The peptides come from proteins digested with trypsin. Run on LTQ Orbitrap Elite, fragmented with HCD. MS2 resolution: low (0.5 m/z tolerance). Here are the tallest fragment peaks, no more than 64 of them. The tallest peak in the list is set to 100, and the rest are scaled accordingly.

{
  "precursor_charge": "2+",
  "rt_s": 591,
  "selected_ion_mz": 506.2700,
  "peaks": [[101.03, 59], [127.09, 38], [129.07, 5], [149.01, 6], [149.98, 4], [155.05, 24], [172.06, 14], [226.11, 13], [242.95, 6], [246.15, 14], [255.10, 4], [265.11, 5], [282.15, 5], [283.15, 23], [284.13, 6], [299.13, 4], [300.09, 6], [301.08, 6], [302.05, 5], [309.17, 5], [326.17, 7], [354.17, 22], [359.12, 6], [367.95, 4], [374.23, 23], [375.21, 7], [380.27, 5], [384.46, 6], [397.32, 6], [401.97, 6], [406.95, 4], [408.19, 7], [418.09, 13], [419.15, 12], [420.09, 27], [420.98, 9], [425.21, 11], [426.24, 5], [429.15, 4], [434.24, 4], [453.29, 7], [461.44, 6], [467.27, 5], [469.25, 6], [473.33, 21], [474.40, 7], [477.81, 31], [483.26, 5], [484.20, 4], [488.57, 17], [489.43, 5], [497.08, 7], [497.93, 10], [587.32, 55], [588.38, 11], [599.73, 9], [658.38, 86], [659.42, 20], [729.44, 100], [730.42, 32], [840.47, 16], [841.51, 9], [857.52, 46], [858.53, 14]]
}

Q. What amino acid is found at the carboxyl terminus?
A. Alanine, i.e. A.

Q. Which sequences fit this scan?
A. GPQAANVQRA - 0.99

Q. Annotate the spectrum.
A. 127.09 a2; 155.05 b2; 246.15 y2; 255.10 a3; 265.11 b3-18; 283.15 b3; 326.17 a4; 354.17 b4; 374.23 y3; 375.21 y3 M+1; 408.19 b5-17; 425.21 b5; 473.33 y4; 474.40 y4 M+1; 477.81 y9^2; 587.32 y5; 588.38 y5 M+1; 658.38 y6; 659.42 y6 M+1; 729.44 y7; 730.42 y7 M+1; 840.47 y8-17; 841.51 y8-17 M+1; 857.52 y8; 858.53 y8 M+1

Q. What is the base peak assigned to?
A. m/z 729.44: y7, the last 7 residues (AANVQRA), charge 1+.